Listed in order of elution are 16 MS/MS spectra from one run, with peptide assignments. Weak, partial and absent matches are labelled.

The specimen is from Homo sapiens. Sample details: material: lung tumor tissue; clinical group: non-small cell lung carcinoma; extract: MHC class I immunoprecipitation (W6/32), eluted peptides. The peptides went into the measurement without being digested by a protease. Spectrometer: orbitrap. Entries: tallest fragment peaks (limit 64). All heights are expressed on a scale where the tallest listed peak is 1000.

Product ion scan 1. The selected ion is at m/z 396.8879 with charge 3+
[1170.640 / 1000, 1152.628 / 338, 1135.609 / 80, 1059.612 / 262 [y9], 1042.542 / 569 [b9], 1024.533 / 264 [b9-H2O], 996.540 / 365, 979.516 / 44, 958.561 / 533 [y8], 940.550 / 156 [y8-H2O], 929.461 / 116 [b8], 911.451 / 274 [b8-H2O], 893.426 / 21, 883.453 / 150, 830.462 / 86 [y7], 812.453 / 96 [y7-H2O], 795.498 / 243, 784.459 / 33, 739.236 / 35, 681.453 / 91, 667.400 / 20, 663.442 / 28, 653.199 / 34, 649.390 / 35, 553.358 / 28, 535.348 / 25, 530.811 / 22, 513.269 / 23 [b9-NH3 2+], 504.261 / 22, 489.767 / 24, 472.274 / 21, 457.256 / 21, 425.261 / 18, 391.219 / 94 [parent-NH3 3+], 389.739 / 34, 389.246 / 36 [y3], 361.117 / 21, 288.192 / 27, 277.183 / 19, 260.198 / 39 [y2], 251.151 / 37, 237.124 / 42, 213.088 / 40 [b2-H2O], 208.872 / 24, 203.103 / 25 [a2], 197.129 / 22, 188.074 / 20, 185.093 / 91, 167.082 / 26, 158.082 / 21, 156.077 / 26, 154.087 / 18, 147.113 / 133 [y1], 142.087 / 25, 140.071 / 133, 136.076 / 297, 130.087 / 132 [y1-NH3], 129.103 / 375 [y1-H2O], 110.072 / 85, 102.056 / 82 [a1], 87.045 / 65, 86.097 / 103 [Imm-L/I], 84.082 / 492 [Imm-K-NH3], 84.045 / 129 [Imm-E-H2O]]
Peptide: [+42.0106]-STKKSPEELK
Probability: 0.85
Not ruled out: something unlisted 0.15
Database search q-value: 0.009 | Protein's organism: Homo sapiens | Order taken from the database: K4-E7

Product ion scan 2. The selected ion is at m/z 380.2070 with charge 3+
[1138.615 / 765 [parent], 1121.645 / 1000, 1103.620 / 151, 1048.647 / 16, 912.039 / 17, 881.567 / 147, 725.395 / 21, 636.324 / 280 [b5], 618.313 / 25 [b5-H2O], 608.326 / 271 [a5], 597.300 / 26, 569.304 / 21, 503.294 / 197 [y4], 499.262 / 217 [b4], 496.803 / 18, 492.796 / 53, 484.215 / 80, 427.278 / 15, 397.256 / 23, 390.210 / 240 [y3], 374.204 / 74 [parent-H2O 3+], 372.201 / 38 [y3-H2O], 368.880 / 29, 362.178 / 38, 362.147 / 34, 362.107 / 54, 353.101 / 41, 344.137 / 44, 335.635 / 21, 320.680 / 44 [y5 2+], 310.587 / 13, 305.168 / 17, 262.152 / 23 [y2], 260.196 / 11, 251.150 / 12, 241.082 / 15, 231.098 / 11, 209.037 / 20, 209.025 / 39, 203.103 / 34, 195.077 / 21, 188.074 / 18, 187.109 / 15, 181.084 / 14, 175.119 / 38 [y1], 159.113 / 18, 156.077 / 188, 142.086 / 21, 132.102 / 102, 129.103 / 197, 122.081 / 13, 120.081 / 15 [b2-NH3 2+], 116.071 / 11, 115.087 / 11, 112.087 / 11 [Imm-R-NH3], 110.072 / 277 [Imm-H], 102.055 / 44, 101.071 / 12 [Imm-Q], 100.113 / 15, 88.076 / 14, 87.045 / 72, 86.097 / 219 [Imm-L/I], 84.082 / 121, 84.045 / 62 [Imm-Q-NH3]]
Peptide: RVQDHIQSR
Probability: 0.95
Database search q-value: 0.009 | Order taken from the database: R1-D4

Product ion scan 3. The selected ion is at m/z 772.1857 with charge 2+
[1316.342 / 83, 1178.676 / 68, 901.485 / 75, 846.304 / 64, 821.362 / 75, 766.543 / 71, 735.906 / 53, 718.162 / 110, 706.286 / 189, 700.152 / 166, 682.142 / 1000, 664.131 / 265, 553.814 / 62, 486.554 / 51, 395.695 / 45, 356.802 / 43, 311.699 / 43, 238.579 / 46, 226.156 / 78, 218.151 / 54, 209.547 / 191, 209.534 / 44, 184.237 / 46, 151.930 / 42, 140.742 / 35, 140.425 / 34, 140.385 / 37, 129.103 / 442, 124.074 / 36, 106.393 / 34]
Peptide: no peptide assigned

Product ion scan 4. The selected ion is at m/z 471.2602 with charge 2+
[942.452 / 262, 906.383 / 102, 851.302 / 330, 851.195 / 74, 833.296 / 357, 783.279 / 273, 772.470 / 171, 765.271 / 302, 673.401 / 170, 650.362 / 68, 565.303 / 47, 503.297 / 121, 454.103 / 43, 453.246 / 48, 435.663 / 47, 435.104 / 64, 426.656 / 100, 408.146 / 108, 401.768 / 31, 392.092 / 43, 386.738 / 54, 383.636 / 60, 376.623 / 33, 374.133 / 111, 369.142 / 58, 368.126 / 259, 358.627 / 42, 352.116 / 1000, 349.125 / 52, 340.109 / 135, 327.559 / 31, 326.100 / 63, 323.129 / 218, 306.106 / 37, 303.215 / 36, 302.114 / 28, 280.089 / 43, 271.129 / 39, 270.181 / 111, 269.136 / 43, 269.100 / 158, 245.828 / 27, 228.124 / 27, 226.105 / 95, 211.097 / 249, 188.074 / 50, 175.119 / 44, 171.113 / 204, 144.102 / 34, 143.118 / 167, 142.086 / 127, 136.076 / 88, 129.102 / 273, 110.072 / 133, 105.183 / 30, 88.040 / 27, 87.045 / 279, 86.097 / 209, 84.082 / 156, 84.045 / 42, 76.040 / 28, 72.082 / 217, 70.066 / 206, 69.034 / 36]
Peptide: unidentified

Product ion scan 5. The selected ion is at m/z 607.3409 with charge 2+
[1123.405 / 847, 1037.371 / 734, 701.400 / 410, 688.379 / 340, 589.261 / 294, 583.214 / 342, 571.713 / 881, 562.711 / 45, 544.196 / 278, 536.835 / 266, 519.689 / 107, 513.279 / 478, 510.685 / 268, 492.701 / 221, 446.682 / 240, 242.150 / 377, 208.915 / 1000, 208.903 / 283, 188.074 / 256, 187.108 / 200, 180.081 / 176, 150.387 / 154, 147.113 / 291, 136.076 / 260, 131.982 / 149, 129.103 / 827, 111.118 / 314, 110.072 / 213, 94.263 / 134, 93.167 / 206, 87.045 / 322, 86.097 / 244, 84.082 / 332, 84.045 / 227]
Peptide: no peptide assigned

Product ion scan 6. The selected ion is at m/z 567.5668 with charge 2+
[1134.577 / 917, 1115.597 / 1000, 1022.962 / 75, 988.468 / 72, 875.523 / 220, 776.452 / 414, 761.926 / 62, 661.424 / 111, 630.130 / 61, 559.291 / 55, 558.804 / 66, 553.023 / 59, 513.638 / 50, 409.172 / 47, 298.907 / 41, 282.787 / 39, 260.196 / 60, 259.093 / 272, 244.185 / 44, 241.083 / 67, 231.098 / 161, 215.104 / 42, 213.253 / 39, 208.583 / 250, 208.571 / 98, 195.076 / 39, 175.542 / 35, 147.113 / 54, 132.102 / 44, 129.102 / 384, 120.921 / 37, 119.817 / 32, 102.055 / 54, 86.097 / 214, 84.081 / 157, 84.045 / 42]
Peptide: unassigned

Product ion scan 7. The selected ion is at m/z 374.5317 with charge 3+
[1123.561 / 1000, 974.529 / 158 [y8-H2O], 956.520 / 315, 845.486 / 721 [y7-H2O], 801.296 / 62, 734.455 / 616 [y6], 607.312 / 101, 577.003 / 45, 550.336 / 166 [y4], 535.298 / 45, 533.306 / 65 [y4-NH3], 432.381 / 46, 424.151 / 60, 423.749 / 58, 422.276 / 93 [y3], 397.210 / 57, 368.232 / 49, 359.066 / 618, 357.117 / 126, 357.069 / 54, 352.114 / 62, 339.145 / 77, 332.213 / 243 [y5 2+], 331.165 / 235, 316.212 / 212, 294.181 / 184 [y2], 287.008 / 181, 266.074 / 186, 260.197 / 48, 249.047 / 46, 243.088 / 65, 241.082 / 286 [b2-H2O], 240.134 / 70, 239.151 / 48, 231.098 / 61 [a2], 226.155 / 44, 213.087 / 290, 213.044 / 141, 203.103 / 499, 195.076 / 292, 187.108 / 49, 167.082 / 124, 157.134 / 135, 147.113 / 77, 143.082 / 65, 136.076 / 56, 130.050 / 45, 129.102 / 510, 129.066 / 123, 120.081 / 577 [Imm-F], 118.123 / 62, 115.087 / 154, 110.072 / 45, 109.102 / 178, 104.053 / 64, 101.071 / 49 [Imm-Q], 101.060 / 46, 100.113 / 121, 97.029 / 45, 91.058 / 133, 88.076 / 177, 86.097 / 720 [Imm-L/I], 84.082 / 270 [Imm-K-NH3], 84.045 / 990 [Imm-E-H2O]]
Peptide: EEEALQKKF
Probability: 0.85
Not ruled out: EEEALKQFK 0.10
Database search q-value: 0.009 | Protein's organism: Homo sapiens | Order taken from the database: K8-F9

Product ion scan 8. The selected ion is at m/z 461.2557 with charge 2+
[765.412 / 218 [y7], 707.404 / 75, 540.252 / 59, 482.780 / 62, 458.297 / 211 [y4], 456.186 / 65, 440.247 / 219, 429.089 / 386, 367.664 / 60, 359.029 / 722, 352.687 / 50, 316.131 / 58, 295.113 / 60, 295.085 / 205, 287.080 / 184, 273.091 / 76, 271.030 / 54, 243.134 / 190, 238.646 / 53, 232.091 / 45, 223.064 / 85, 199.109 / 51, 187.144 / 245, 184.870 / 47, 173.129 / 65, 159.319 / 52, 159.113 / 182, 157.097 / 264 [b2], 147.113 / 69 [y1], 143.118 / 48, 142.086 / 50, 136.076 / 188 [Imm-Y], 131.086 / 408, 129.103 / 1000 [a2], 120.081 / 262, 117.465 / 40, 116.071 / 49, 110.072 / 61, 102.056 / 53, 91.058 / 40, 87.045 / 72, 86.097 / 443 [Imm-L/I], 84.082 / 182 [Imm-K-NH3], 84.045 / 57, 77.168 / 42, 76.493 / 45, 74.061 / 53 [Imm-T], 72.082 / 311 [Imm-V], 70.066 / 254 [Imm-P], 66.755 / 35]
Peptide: GVSGYPTLK
Probability: 0.40
Not ruled out: something unlisted 0.60

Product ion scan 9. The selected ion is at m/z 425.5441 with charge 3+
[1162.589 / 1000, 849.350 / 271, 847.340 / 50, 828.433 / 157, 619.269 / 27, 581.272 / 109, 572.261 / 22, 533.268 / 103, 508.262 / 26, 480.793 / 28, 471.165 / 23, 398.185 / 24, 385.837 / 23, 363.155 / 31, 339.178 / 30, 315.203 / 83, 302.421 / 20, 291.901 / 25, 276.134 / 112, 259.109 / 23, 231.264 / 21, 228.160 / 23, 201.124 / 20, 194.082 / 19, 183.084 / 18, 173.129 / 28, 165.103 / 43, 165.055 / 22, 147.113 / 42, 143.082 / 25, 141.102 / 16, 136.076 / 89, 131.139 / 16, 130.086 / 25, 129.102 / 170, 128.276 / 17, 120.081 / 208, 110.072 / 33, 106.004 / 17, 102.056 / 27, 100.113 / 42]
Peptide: none found

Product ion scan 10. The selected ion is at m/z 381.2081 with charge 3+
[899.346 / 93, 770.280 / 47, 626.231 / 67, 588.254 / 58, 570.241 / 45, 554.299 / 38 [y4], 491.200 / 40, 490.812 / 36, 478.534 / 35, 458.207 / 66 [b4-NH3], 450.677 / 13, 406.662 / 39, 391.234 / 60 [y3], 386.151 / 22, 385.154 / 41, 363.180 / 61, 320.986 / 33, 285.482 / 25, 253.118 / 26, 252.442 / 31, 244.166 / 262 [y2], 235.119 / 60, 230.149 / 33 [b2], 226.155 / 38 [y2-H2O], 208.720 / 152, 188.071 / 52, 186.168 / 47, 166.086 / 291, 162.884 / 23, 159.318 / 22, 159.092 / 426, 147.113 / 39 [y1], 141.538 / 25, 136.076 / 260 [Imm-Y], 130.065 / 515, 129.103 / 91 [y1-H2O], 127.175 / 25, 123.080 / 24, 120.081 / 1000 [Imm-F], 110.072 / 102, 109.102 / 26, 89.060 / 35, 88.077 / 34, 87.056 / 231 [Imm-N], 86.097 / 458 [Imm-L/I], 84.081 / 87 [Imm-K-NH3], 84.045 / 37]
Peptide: KTMNIYFPK
Probability: 0.90
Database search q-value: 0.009 | Protein's organism: Homo sapiens | Order taken from the database: K1-T2, M3-I5

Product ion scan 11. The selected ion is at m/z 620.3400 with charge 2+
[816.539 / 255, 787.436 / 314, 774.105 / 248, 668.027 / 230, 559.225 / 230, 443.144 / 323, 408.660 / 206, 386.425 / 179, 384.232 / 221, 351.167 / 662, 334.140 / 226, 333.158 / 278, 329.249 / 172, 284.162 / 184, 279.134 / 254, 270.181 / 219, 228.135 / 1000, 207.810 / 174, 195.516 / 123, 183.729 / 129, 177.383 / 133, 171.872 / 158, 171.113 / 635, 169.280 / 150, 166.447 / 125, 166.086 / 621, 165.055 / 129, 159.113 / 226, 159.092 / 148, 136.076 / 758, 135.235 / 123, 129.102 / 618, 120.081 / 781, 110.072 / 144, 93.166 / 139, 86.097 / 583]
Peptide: unidentified

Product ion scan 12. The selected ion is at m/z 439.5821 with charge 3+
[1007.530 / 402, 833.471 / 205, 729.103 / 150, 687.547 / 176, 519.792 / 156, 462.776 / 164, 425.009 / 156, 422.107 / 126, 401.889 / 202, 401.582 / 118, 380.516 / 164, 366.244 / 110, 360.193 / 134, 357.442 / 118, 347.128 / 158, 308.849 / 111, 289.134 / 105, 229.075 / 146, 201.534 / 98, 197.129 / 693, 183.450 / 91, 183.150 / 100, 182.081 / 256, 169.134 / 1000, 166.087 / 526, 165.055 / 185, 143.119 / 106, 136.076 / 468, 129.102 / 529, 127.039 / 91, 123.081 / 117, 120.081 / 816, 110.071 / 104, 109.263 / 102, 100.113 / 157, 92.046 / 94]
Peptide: not identified

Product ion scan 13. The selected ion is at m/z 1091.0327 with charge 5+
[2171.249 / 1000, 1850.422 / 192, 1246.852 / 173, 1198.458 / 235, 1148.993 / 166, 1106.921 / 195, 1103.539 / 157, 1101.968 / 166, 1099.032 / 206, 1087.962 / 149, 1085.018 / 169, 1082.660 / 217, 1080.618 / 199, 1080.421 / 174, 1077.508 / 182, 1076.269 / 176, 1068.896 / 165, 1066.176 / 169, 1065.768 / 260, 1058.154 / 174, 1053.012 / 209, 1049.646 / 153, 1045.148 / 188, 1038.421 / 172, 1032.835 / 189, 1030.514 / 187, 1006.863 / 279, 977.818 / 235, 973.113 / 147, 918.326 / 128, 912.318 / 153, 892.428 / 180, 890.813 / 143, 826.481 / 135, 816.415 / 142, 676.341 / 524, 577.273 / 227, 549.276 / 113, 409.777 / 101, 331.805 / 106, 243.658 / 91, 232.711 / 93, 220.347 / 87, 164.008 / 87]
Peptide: no confident match

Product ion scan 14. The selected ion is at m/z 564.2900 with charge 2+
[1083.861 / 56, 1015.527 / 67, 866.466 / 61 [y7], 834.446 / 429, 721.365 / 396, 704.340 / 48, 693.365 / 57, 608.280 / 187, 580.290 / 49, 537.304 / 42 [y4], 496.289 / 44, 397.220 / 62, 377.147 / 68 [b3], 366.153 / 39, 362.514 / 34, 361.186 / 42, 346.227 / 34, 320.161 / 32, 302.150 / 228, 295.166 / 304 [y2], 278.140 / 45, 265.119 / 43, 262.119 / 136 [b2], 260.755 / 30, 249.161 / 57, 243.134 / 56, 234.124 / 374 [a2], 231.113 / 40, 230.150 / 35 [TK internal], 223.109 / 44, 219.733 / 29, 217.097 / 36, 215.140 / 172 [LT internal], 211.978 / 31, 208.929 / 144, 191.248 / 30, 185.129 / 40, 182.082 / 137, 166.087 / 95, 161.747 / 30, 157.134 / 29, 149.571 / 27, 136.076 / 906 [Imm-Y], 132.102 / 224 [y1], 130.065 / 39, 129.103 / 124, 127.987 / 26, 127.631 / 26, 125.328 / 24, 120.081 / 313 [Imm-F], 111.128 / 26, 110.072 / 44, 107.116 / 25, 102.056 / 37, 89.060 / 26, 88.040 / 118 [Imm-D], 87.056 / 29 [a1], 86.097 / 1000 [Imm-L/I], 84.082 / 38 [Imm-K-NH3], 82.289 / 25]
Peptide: NFDLTKNYL
Probability: 0.60
Not ruled out: something unlisted 0.40

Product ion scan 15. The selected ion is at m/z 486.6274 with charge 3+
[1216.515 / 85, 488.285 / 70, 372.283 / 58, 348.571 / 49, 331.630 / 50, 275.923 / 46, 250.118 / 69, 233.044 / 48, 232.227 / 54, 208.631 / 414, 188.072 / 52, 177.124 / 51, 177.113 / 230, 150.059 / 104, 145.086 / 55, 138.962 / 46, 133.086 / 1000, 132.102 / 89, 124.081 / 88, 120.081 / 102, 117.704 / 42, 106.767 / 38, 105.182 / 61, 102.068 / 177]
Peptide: no confident match

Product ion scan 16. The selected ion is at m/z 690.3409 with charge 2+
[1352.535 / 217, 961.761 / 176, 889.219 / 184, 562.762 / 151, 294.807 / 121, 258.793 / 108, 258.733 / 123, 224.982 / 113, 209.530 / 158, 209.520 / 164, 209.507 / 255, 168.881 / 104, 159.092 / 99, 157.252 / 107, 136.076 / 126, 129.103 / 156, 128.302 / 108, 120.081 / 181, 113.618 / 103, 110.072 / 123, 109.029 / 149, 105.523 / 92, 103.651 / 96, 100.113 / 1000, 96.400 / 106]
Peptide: unassigned